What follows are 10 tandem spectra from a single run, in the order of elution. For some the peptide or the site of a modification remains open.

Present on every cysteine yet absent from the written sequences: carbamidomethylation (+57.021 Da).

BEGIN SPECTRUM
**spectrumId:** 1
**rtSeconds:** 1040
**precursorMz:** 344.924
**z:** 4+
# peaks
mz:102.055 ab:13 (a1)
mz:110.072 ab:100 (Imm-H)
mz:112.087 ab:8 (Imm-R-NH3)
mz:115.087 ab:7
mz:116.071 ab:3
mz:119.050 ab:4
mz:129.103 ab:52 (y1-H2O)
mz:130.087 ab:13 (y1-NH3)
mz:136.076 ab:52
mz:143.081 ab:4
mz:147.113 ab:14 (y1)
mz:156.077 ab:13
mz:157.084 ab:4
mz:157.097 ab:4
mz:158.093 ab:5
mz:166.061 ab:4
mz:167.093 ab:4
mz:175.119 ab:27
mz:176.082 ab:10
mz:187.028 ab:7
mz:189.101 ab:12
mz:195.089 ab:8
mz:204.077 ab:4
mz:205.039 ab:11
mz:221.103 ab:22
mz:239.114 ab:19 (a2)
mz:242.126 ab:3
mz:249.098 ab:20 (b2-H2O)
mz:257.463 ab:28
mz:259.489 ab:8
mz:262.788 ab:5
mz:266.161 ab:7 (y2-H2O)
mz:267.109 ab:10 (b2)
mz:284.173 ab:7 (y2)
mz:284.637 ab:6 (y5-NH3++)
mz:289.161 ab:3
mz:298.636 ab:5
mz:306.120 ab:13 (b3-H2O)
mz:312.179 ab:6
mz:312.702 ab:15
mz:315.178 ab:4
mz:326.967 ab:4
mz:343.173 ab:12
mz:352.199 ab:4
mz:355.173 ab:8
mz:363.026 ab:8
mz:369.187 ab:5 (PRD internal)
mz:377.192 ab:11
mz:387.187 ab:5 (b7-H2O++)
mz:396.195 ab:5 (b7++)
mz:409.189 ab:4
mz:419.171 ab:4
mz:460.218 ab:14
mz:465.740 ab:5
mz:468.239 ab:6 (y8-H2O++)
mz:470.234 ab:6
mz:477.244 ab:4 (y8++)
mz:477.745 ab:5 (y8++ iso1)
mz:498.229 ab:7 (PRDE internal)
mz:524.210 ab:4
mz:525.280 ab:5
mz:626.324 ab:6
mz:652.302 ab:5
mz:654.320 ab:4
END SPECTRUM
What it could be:
1) EHGVPRDEATHK as its M+1 isotope 90%

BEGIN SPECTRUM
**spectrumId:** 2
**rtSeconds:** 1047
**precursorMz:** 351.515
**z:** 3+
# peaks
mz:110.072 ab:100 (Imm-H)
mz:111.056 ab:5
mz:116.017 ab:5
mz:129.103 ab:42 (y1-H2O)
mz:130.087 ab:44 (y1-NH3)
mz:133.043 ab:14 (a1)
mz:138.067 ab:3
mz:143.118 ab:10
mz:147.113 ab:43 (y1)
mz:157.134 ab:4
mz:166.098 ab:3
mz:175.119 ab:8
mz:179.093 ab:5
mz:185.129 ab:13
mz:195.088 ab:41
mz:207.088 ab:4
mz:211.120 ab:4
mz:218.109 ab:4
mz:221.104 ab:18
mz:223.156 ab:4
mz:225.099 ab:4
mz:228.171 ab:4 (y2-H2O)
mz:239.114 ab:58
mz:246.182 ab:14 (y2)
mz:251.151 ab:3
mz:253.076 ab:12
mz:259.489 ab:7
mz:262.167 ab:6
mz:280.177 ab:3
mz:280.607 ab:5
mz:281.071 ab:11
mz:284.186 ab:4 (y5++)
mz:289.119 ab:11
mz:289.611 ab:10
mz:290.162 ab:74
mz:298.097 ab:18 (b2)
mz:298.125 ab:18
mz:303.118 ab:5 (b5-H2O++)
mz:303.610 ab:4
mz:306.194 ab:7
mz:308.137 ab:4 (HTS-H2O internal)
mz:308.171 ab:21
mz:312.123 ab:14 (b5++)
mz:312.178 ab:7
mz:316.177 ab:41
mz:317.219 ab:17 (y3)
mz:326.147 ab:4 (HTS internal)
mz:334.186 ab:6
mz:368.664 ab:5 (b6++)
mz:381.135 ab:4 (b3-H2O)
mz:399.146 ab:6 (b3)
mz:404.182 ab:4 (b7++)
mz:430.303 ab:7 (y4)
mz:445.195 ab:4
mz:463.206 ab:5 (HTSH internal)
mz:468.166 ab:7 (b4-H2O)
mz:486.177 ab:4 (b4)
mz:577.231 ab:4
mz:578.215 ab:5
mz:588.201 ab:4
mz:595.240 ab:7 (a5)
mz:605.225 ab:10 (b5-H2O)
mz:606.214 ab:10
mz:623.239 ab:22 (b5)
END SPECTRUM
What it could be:
1) CHTSHIAVK 99%
Termini: one end was not made by the enzyme

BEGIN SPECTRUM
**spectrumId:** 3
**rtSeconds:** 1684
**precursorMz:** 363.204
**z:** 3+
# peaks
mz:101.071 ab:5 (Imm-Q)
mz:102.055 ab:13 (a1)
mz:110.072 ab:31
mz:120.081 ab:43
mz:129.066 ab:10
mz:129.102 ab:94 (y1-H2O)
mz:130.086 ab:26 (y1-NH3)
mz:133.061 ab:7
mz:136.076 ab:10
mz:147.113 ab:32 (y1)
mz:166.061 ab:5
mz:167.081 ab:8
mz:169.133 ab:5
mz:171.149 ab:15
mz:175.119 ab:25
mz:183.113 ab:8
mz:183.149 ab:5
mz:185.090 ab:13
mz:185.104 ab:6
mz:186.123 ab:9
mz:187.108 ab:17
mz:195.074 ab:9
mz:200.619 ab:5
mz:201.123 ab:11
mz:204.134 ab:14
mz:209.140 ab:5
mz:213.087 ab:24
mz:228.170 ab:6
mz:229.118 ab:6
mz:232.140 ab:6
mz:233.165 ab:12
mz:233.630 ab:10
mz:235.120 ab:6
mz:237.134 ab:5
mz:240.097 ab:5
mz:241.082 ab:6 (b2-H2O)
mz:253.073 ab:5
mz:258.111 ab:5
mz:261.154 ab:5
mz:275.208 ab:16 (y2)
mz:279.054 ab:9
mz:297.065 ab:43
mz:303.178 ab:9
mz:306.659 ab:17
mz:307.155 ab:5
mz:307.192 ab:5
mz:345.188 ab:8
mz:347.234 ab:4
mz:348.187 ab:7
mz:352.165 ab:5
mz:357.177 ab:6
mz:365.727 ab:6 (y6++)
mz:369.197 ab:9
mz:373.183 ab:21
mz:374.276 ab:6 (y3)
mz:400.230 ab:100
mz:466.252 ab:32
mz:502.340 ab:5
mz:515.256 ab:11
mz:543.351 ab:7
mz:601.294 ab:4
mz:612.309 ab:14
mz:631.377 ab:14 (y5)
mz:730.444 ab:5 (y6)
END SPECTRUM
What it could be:
1) EEVVEQVKK 90%
Termini: one end was not made by the enzyme

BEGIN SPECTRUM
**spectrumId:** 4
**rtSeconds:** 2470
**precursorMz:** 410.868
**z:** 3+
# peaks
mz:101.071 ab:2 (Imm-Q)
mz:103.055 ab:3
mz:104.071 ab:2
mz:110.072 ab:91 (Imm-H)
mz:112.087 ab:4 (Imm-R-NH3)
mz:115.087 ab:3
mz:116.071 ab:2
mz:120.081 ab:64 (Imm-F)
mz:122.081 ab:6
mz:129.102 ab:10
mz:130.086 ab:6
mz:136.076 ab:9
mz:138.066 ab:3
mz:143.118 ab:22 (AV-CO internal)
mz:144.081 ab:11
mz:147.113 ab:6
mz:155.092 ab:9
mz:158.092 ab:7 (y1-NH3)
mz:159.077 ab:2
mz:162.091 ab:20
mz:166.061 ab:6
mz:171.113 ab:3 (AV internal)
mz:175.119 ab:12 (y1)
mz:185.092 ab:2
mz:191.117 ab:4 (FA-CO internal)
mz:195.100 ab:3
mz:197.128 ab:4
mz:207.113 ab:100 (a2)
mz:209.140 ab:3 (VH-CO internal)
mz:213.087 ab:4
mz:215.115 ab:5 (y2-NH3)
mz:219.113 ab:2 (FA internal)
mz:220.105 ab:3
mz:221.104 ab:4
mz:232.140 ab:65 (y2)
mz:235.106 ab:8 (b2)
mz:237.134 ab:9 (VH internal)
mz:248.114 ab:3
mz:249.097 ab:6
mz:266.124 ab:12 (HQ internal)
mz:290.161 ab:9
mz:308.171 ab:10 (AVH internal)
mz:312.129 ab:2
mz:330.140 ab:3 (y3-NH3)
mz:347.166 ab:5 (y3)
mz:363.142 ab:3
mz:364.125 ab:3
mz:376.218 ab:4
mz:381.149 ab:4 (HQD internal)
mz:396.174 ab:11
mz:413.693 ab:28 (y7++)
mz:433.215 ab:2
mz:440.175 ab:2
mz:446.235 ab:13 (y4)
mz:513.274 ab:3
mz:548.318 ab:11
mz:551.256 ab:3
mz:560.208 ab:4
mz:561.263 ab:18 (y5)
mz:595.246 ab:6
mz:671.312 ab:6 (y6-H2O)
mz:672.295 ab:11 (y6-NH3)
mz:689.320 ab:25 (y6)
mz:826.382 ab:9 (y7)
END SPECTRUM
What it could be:
1) SFAVHQDVDGR 99%
Termini: one end was not made by the enzyme

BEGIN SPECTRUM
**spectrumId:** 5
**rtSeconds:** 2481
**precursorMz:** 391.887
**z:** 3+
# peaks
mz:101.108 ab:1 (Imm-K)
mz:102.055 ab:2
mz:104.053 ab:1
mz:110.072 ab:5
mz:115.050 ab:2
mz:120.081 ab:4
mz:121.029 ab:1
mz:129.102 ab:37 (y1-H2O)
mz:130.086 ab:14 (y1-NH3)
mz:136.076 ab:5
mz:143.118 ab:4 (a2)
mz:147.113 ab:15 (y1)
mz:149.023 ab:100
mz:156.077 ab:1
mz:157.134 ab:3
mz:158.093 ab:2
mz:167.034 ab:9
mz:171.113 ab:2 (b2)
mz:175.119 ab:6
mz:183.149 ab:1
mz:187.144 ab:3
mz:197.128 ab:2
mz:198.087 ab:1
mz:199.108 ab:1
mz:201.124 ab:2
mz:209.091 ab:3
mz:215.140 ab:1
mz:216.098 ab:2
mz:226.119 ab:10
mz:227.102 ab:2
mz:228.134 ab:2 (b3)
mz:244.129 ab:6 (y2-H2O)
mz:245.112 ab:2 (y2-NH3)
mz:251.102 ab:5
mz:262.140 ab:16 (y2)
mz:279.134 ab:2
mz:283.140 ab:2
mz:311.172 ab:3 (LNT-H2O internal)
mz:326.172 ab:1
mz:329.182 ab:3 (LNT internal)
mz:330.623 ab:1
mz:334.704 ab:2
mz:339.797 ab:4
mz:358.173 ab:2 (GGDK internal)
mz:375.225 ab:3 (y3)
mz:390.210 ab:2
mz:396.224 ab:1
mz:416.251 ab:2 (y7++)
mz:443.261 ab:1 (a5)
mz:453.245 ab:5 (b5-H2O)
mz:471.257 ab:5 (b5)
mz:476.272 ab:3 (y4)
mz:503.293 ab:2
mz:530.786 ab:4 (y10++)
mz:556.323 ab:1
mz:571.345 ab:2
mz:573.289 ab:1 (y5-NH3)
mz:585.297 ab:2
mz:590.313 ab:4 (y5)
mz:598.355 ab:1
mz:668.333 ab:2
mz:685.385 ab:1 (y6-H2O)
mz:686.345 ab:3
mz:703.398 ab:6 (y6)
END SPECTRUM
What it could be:
1) LGGDKLNTIDK 99%
Termini: one end was not made by the enzyme

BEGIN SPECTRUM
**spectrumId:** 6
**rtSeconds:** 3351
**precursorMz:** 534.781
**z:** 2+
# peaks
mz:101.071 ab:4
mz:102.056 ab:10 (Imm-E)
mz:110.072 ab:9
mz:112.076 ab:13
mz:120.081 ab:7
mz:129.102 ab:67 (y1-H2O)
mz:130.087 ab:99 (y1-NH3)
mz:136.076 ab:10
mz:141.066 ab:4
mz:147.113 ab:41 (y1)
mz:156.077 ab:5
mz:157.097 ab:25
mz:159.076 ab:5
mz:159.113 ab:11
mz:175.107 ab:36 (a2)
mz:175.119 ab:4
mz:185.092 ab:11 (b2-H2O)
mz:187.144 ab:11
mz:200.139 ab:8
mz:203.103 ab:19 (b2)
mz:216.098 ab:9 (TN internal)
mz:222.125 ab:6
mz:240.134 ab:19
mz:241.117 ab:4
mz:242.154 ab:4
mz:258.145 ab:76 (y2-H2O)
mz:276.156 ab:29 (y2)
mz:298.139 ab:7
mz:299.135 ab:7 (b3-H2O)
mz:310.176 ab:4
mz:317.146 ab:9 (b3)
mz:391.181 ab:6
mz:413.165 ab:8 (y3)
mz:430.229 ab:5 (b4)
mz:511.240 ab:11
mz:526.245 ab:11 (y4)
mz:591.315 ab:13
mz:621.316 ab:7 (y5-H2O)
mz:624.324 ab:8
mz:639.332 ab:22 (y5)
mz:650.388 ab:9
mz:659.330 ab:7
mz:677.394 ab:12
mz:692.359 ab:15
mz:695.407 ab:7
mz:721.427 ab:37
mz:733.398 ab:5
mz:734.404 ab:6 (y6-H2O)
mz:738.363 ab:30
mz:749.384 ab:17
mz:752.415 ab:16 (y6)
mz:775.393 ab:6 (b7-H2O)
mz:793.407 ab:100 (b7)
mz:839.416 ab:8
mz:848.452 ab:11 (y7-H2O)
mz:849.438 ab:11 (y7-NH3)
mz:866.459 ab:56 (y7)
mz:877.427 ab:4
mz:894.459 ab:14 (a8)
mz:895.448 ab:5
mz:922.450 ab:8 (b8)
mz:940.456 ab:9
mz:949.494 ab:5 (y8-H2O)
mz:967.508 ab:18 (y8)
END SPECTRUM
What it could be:
1) TTNILLDEK + a sodium ion in place of a proton (+21.982 Da) (site open) 90%

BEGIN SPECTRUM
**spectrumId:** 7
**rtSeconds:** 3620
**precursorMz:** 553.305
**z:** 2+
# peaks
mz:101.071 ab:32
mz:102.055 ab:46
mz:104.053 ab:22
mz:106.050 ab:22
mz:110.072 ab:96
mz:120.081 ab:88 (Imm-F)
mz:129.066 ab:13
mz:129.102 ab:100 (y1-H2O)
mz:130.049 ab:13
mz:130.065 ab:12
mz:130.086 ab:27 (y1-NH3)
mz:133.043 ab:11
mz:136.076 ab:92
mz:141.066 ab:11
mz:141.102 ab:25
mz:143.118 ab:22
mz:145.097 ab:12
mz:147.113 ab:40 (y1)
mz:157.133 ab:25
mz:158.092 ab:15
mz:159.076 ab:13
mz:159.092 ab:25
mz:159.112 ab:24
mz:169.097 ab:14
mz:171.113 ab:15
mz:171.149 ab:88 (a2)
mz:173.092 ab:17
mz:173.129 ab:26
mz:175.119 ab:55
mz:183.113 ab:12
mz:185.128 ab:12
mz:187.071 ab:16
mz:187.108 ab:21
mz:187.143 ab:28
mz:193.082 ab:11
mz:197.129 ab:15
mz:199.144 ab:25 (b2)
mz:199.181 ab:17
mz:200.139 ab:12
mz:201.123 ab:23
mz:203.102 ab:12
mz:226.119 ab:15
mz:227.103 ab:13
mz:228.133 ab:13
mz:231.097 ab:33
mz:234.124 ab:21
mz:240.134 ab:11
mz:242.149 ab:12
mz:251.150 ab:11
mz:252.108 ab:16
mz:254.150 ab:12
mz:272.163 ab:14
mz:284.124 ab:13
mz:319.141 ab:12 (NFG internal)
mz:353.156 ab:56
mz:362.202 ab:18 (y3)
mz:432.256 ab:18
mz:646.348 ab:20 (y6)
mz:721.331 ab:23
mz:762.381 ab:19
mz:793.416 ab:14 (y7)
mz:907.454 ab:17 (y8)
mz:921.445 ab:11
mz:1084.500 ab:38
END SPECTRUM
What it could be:
1) VVNFGNLNTK 80%

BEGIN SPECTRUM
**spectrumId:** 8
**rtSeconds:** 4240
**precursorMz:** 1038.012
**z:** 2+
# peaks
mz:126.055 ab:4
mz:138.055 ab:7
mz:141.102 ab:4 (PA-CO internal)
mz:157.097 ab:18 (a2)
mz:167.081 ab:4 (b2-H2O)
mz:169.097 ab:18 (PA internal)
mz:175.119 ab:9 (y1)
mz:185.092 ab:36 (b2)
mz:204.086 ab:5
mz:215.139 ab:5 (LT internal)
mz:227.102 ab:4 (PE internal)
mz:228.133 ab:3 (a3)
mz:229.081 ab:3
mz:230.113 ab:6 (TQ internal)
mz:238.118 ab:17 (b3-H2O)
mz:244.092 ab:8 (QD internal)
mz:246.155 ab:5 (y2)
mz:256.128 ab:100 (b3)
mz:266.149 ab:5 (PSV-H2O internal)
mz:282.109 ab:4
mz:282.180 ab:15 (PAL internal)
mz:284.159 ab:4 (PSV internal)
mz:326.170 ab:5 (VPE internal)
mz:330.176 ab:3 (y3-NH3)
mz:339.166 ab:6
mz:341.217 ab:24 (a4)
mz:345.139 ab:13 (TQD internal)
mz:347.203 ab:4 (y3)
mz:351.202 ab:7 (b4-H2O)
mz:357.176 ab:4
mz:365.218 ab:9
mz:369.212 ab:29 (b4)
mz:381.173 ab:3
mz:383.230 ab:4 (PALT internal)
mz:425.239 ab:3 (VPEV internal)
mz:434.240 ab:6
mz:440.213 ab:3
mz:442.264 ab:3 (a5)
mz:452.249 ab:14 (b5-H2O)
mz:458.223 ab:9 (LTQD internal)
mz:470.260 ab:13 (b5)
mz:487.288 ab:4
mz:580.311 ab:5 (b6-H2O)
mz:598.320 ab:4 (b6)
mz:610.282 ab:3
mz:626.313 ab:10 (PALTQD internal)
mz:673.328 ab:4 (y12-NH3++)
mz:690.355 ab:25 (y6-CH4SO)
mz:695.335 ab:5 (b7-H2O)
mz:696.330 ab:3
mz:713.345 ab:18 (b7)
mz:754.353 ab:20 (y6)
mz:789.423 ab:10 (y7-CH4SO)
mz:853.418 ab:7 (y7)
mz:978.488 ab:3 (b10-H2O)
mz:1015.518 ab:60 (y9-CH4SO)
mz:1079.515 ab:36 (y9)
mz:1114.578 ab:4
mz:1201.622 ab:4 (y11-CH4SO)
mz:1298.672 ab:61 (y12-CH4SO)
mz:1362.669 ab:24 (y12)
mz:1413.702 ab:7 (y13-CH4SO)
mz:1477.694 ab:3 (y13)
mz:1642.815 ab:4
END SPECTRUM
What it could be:
1) SPALTQDPSVPEVPYM(+15.99)TAR 98%
Termini: one end was not made by the enzyme

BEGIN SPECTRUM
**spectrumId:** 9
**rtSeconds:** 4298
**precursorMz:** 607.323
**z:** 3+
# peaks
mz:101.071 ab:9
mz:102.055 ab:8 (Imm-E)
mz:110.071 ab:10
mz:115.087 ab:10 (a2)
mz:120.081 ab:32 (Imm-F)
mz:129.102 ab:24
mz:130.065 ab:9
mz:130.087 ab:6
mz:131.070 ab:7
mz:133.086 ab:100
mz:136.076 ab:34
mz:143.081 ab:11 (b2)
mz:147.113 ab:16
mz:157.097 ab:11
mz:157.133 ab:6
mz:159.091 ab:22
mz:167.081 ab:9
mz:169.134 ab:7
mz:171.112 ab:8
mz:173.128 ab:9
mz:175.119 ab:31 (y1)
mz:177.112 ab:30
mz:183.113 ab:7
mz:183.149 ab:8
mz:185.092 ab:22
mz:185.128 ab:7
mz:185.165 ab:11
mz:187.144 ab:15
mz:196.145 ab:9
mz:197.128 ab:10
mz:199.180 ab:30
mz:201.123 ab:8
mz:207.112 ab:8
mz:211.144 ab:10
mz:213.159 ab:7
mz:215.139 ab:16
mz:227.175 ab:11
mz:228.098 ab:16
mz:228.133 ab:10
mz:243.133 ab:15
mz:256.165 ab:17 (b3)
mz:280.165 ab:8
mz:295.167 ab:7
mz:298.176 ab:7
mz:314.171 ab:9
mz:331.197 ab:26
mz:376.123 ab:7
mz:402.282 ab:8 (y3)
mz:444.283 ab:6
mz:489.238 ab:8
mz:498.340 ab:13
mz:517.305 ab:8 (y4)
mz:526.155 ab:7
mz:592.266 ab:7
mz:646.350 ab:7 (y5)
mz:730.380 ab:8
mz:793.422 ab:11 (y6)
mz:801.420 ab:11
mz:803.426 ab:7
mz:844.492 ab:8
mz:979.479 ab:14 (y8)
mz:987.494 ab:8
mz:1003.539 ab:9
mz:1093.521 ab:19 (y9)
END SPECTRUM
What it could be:
1) AAILGSTLNGEFEDVKR 99%
Termini: one end was not made by the enzyme

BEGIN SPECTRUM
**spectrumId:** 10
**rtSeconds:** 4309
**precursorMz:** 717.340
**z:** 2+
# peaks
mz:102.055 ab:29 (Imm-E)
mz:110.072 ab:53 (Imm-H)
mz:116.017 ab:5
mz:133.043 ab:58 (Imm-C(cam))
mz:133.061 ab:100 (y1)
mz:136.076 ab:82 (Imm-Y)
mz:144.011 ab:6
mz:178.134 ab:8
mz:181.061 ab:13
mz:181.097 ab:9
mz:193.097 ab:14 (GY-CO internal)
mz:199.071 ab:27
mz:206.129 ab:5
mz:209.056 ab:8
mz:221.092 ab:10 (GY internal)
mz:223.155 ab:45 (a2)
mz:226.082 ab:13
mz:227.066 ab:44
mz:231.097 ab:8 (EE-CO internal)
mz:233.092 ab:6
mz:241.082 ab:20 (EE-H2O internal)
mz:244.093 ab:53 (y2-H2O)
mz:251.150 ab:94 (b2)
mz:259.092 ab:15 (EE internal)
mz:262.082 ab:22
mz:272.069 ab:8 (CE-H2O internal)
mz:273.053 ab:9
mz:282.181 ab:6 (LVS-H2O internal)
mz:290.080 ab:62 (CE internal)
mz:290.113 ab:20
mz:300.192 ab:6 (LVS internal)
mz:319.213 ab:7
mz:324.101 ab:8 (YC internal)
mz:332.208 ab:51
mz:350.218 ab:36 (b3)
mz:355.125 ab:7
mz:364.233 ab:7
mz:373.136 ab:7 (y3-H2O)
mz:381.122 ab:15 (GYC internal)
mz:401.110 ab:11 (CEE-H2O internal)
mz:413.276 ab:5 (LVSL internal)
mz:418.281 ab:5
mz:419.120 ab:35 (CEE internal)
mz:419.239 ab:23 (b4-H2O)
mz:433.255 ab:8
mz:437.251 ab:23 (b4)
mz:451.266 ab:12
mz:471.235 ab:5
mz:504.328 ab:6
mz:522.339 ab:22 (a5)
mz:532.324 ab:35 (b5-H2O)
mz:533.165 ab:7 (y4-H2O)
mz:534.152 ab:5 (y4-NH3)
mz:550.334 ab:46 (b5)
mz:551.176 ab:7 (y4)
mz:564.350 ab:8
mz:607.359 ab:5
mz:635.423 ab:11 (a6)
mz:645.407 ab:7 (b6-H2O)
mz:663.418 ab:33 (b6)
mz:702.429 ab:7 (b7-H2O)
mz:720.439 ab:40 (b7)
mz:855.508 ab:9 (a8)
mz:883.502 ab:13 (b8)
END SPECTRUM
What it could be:
1) HLVSLIGYCEEN 99%
Termini: one end was not made by the enzyme

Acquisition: Sample source (organism): Arabidopsis thaliana. Immunoprecipitation-mass spectrometry was used to identify proteins interacting with the receptor-like kinase FERONIA in Arabidopsis, using FER-GFP transgenic plants. A control pull-down was compared with FER-GFP pull-downs at 0 h and 6 h. Sample details: genotype: FER-GFP transgenic; treatment: FER-GFP pull-down. Digestion enzyme: trypsin. For these measurements the instrument was Q Exactive Plus and fragmentation was done by HCD.